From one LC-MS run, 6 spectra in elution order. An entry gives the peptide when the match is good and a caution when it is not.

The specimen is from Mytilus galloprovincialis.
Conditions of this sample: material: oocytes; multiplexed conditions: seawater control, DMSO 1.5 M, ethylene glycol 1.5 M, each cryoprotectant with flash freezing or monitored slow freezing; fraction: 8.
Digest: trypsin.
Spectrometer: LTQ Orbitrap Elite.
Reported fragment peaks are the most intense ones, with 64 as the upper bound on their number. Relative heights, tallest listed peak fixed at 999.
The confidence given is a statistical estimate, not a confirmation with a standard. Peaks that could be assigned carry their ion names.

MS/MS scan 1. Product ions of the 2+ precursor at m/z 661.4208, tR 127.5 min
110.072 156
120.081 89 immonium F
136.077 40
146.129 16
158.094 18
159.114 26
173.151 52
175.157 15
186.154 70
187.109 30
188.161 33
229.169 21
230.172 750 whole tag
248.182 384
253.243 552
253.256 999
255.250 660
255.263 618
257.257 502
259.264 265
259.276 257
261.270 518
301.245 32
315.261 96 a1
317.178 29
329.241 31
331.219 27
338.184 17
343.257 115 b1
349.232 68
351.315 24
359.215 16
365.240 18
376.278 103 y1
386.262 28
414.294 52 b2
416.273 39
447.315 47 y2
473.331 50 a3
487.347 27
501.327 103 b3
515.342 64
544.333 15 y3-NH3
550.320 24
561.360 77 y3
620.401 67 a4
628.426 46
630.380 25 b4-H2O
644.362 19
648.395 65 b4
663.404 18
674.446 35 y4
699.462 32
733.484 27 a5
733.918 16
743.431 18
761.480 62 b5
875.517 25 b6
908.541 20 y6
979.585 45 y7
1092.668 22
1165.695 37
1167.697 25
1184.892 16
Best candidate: (tmt)-IASFINAK(tmt) (90%)
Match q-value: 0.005; Precursor neutral mass: 1320.827 Da; Residues whose order the peaks leave open: none

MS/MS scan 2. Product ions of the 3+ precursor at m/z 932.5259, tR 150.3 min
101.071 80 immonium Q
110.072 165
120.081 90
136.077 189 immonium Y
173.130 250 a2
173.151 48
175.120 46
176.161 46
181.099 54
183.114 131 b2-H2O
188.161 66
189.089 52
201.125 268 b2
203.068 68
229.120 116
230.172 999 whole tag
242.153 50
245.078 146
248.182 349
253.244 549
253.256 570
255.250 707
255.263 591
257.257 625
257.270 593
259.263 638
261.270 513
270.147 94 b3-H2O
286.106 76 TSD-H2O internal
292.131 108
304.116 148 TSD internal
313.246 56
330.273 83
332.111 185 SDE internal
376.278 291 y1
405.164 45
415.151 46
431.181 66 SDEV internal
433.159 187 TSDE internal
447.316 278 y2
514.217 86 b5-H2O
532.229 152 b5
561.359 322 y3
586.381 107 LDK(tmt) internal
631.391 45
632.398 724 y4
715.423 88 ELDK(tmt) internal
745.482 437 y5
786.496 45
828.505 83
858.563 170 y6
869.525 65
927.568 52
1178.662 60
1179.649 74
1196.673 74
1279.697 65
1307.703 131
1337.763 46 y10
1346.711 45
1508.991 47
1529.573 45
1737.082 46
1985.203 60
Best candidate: VTSDEVELDK(tmt)LSTYQILANAK(tmt) (90%)
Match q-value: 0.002; Precursor neutral mass: 2794.556 Da; Residues whose order the peaks leave open: V1-T2, S3-E5, V6-L11, S12-Q15

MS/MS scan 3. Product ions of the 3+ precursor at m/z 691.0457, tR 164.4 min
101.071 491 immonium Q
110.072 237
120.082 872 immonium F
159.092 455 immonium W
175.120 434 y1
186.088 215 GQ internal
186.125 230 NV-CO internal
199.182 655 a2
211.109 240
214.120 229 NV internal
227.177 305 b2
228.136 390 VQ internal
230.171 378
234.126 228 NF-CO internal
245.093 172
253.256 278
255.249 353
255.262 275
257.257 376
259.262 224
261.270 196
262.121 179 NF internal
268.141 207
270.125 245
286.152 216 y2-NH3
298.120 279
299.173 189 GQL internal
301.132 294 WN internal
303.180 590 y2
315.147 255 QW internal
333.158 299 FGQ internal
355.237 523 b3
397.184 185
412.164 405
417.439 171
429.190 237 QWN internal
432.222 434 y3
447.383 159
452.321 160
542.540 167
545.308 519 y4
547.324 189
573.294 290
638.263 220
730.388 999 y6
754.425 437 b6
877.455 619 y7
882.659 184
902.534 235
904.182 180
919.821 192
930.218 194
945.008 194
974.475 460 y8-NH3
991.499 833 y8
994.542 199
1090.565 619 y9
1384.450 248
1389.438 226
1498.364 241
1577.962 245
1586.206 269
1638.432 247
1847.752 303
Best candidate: LIQWNVVQVNFGQLEQR (99%)
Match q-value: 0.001; Precursor neutral mass: 2070.115 Da; Residues whose order the peaks leave open: W4-V6, V7-Q8, G12-Q13

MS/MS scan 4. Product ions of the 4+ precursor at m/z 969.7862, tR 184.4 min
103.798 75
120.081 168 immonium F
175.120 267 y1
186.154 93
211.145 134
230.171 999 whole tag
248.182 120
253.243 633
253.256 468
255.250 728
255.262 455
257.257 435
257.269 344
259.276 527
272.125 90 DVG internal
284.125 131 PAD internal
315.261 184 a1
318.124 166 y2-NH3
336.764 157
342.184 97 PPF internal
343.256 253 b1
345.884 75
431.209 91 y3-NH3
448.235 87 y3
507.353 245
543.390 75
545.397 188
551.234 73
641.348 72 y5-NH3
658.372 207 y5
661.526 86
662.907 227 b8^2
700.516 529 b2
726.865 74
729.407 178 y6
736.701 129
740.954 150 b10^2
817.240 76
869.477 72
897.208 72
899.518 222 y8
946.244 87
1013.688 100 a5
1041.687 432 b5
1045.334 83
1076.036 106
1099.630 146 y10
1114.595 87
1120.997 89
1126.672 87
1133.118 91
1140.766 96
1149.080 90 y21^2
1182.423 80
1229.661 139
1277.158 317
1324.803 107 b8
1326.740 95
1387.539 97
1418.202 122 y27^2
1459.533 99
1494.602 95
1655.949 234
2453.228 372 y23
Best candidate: (tmt)-LK(tmt)PPFPADVGVFGC(cam)PTTVANVETVAVAPIIC(cam)R plus a sodium ion in place of a proton (+21.982 Da), site not determined (40%); or something else (60%)
Precursor neutral mass: 3875.116 Da

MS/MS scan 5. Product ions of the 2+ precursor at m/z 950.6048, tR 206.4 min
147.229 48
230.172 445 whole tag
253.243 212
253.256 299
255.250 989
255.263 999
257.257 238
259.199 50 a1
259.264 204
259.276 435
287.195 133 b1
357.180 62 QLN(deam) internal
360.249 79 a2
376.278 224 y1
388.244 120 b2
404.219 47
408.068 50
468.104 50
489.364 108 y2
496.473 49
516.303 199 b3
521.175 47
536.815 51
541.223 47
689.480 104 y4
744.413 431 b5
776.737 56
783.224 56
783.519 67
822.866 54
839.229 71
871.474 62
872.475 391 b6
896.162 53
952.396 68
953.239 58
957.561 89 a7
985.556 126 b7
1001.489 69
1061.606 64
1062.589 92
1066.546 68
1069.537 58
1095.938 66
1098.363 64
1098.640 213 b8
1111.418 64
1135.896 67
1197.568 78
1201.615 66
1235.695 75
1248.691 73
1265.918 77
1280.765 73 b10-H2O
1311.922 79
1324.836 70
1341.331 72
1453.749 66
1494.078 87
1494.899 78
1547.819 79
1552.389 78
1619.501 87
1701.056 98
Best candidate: (tmt)-GTQLN(deam)QILISILK(tmt) (98%)
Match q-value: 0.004; Precursor neutral mass: 1899.195 Da; Residues whose order the peaks leave open: L4-N5, S10-I11

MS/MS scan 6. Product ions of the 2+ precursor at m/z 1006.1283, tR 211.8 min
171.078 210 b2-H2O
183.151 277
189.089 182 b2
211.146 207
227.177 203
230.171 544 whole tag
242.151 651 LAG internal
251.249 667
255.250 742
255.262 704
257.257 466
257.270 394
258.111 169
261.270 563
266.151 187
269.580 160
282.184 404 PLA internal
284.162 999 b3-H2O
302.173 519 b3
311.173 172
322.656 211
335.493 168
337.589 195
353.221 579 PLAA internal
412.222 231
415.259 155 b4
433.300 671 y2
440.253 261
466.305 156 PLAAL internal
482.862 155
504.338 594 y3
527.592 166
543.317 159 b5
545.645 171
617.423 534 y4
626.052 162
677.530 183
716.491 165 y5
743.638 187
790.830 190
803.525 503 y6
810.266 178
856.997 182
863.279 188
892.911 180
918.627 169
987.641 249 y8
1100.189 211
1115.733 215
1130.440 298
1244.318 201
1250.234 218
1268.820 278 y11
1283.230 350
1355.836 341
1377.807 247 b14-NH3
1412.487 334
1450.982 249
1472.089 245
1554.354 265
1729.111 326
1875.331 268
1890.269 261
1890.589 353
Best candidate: TSIIQLSPLAALSVLAGK(tmt) (99%)
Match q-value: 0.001; Precursor neutral mass: 2010.242 Da; Residues whose order the peaks leave open: T1-S2, L6-S7, P8-A10, A11-L12, G17-K18